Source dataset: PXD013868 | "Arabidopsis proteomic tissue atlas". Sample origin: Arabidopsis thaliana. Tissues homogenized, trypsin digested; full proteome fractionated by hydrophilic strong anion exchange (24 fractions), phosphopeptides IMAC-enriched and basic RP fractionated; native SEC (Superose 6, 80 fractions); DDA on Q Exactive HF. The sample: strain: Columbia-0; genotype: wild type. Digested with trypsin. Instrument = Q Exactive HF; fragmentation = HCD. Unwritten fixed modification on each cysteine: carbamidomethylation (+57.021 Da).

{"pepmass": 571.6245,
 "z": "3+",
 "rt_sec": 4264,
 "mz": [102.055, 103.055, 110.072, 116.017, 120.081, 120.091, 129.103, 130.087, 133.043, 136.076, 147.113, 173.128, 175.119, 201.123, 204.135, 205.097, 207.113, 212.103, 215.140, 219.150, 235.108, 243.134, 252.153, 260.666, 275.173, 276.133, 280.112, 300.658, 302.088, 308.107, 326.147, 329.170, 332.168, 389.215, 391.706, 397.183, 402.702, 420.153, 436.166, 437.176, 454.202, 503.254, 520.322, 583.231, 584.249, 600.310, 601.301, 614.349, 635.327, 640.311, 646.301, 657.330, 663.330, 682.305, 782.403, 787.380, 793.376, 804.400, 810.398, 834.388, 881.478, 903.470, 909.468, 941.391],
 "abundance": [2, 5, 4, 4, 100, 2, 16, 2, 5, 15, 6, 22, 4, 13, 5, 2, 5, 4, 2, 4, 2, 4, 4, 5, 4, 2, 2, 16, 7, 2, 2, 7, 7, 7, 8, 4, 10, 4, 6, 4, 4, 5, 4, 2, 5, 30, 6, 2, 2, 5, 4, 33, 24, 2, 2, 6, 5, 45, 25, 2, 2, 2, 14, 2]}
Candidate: KVFQCFVFGPNNAGK, confident
Modified residues: only the fixed ones; Calculated mass: 1711.8504 Da; Mass error: +0.7 ppm; Backbone bonds with an ion: 11 of 14
Fragment annotation:
147.11 y1
204.14 y2
275.17 y3
389.22 y4
503.25 y5
600.31 y6
300.66 y6 2+
657.33 y7
329.17 y7 2+
804.40 y8
402.70 y8 2+
903.47 y9
252.15 b4 2+
663.33 b5
332.17 b5 2+
810.40 b6
909.47 b7
129.10 y1-H2O
130.09 y1-NH3
640.31 y7-NH3
787.38 y8-NH3
646.30 b5-NH3
793.38 b6-NH3
782.40 a6
205.10 internal FG
212.10 internal PN
276.13 internal FQ
280.11 internal CF-CO
308.11 internal CF
326.15 internal PNN
397.18 internal PNNA
436.17 internal FQC
454.20 internal PNNAG
583.23 internal FQCF
120.08 F immonium
133.04 C(cam) immonium